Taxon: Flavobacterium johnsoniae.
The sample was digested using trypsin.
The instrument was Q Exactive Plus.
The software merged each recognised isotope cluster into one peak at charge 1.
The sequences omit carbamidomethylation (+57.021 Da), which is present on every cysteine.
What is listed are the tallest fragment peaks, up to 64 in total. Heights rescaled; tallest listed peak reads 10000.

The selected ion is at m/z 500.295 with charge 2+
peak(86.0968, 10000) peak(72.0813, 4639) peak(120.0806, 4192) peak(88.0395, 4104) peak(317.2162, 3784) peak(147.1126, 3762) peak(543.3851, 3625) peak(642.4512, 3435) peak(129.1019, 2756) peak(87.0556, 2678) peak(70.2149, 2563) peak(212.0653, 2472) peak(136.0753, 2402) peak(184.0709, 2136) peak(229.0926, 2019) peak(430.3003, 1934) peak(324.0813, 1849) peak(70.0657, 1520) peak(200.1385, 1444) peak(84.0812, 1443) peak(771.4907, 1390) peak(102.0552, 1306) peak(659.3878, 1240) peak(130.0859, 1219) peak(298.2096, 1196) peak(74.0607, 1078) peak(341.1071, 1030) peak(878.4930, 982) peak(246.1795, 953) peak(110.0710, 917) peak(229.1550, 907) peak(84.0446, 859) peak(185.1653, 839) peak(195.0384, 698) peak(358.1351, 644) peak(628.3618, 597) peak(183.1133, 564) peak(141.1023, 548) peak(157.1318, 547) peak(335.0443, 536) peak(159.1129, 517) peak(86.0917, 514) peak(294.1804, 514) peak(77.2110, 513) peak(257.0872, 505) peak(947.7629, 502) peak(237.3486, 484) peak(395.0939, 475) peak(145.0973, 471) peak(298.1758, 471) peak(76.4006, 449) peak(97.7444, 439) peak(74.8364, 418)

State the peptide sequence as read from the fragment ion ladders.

The neutral mass calculated from the precursor m/z 500.295 and charge 2+ is 998.575 Da.

Take water plus a proton (19.018) as the start and read the y series from the C-terminus:
y1 147.1126: +128.0948 = K
y2 246.1795: +99.0669 = V
y3 317.2162: +71.0367 = A
y4 430.3003: +113.0841 = L/I
y5 543.3851: +113.0848 = L/I
y6 642.4512: +99.0661 = V
y7 771.4907: +129.0395 = E
MH+ exceeds the last y ion by 228.09, corresponding to a gap that fits D + L/I, or E + V, or M + P, or N + N (order open)

b series (read from the N-terminus; start 1.007, a proton):
b2 229.0926: +228.0853 = a gap that fits M + P, or N + N (order open)
b3 358.1351: +129.0425 = E

Putting the steps together: [228.0853 Da]EVLLAVK. This is not a full sequence. Leu and Ile weigh the same, so both are written L.

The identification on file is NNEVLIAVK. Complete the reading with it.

NN weighs 228.086, for the gap of 228.0853.
The whole peptide comes to 998.576 Da, against 998.575 measured.

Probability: 99%
Annotation:
imm(L/I) 86.10
imm(V) 72.08
y3 317.22
y1 147.11
y5 543.39
y6 642.45
y1-H2O 129.10
a1 87.06
b2-NH3 212.07
b2 229.09
y4 430.30
imm(K-NH3) 84.08
y7 771.49
imm(E) 102.06
y1-NH3 130.09
int LIA 298.21
b3-NH3 341.11
y2 246.18
y2-NH3 229.16
imm(E-H2O) 84.04
b3 358.14